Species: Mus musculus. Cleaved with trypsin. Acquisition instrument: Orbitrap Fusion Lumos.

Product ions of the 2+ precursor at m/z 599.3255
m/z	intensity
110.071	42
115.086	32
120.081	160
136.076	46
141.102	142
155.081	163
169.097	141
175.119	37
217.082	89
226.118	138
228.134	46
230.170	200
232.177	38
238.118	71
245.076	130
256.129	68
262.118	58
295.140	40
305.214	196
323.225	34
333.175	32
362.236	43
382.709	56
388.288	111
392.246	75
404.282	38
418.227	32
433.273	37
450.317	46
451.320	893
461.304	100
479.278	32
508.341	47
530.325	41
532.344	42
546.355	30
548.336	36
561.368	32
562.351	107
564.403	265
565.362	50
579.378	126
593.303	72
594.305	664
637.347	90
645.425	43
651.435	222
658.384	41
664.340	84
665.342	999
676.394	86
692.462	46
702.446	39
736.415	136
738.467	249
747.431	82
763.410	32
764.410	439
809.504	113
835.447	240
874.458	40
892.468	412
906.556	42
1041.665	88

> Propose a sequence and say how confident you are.
DEFNLQK(tmtpro) [95%]

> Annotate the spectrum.
451.320 [y1] | 579.378 [y2] | 692.462 [y3] | 245.076 [b2] | 561.368 [y2-H2O] | 562.351 [y2-NH3] | 217.082 [a2] | 120.081 [imm F] | 305.214 [intact tag]

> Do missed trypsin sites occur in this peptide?
None were missed.